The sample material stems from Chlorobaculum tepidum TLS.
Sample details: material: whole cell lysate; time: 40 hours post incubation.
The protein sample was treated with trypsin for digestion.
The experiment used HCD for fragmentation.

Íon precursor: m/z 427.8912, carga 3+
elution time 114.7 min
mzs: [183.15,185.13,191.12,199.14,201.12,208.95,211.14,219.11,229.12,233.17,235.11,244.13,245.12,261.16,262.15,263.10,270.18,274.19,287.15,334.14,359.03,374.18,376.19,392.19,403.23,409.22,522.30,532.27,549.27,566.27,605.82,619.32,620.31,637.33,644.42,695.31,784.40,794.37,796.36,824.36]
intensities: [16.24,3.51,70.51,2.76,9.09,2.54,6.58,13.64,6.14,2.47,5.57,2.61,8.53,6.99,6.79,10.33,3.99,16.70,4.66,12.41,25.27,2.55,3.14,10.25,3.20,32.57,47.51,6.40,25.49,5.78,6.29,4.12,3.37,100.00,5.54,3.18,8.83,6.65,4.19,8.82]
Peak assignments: 274.19 (y2); 403.23 (y3); 532.27 (y4); 794.37 (y6); 549.27 (y8++); 605.82 (y9++); 185.13 (b2)
Likeliest peptide: ALFRFDEEVR
Confidence in the match: 0.90
Not ruled out: n/a
Modified residues: none; Precursor mass error: +0.3 ppm; From protein: Ferritin (ftn, Q8KBP5); Measured neutral mass: 1280.652 Da; Stretches of unproven order: F3-R4, F5-D6, V9-R10
Likely interfering peptide: AFDIFSR (2+), giving 219.11 (b2); 262.15 (y2); 334.14 (b3); 409.22 (y3); 522.30 (y4); 637.33 (y5); 784.40 (y6)